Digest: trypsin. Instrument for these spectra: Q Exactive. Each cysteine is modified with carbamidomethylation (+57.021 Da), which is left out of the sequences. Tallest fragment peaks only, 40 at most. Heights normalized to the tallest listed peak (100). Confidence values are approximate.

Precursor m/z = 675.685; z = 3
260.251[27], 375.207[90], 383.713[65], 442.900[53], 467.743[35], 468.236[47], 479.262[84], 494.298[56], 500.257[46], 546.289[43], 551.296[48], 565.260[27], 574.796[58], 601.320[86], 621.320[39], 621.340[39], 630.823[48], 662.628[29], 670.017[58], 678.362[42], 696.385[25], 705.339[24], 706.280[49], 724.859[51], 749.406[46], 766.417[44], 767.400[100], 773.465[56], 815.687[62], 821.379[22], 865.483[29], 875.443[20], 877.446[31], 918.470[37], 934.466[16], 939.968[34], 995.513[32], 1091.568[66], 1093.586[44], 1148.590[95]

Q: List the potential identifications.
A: VHELAAQQGPEVASNYALK, 99%

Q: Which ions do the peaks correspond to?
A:
mz,ion
375.207,b7++
383.713,y7++
467.743,b9++
479.262,b4+
494.298,y4+
546.289,y10++
574.796,y11++
621.320,b12-H2O++
621.340,b6+
670.017,p-NH3+++
749.406,b7+
766.417,y7+
865.483,y8+
877.446,b8+
934.466,b9+
939.968,b18++
1091.568,y10+
1148.590,y11+

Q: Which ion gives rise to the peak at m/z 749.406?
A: m/z 749.406 represents b7+, namely the first 7 residues (VHELAAQ), charge 1+.

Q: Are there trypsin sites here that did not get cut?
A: No missed cleavages.

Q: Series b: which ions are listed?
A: b4, b6, b7, b8, b9 and b18.

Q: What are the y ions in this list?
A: y4, y7, y8, y10 and y11.